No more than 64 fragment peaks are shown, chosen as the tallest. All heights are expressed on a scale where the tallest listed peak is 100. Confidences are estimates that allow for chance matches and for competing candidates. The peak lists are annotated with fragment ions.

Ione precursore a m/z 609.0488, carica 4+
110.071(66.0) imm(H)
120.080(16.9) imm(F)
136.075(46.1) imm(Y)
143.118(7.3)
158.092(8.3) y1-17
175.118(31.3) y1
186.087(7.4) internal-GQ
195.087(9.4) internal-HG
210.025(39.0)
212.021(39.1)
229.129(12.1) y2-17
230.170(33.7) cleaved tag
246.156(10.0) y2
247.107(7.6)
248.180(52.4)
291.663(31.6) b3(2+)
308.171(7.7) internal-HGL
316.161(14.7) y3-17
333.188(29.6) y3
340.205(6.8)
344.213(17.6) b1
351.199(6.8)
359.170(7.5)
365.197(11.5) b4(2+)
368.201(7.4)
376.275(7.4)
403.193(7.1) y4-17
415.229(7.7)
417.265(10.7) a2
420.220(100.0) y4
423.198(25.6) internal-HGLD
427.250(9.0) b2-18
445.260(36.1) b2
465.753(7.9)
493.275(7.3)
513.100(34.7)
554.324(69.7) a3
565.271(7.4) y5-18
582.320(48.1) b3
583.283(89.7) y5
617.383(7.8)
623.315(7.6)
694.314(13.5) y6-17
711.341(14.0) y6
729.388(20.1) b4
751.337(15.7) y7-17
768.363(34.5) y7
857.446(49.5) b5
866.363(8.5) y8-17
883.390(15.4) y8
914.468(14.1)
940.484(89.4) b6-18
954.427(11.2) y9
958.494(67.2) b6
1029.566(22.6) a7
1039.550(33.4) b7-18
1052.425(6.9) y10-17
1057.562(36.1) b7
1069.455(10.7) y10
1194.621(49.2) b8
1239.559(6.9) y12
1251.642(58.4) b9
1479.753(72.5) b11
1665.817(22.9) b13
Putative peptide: [TMT6plex]-NTHFQTVHGLDADGQYSSAR (secure)
Modifications: a TMT 6/10/11-plex tag on the N-terminus | Formula: C101[13C]4H158N31[15N]O35 | Calculated mass: 2432.1672 Da | Matched intensity: 84% | Backbone bonds with an ion: 19 of 19

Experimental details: Protein digestion was performed with trypsin. Data acquired on Orbitrap Fusion Lumos.